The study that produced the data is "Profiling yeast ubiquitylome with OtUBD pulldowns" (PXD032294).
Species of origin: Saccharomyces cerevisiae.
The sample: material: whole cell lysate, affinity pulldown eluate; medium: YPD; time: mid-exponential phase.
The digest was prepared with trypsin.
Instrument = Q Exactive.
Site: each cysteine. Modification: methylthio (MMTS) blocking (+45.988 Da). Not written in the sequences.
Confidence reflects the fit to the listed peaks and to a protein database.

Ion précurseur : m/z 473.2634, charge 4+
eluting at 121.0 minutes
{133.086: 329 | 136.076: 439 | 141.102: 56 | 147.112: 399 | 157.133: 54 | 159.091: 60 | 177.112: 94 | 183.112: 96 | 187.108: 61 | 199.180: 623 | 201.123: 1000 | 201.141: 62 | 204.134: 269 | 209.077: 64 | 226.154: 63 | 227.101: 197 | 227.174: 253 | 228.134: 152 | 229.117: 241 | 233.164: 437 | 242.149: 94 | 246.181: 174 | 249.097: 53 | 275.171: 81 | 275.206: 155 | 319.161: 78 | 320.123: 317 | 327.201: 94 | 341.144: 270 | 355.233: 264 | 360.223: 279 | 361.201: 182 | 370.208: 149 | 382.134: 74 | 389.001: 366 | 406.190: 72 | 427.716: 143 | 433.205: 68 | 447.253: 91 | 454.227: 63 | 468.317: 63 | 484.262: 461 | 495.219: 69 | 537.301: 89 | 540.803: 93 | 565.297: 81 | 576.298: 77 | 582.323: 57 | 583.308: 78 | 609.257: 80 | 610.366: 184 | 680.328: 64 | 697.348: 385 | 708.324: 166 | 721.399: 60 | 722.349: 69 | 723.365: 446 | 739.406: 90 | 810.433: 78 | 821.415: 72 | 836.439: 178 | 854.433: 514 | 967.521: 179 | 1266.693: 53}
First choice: DLKPENLLLDEHLNVK (secure)
PTMs: none
Monoisotopic mass: 1889.0258 Da
Precursor mass error: -0.7 ppm
Share of listed intensity explained: 57%
Bonds covered: 11 of 15
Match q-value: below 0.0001
Taxon: Saccharomyces cerevisiae
Residues the ladder does not order: D1-L2, K3-E5, H12-L13
Peak annotations:
201.123	a2
199.180	internal LL-CO
854.433	y7
484.262	y8^2
147.112	y1
697.348	b6
360.223	y3
341.144	internal PEN
227.174	internal LL
229.117	b2
227.101	internal PE
610.366	y5
361.201	y6-H2O^2
967.521	y8
246.181	y2
228.134	internal NL
370.208	y6^2
427.716	y7^2
327.201	internal LNV
540.803	y9^2
739.406	y6
565.297	b5-H2O
583.308	b5
810.433	b7
382.134	internal DEH
495.219	internal LDEH
680.328	b6-NH3
454.227	internal PENL
226.154	internal KP
721.399	y6-H2O